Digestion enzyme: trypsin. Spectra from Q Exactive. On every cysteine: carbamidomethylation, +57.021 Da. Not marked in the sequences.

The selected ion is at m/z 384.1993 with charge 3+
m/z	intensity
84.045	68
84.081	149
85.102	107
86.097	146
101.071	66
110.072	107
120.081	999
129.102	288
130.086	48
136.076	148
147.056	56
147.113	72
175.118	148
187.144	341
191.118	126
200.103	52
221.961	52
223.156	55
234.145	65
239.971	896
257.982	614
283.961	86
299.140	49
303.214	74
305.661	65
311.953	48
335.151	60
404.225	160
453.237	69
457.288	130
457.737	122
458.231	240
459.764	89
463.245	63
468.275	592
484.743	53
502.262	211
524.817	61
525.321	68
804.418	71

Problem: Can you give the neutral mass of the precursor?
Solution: Result 1149.576 Da; calc: (m/z − 1.00728) × 3.

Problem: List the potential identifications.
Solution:
1. FAQEDKEKR 0.98

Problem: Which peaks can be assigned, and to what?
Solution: 175.118 (y1); 303.214 (y2); 804.418 (y6); 502.262 (y8²⁺); 457.737 (y7-H2O²⁺); 458.231 (y7-NH3²⁺); 191.118 (a2); 84.045 (immonium E-H2O); 84.081 (immonium K-NH3); 101.071 (immonium Q); 120.081 (immonium F)

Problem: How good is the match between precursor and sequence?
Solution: Referenced to the computed m/z of 384.1999, the error is -1.5 ppm.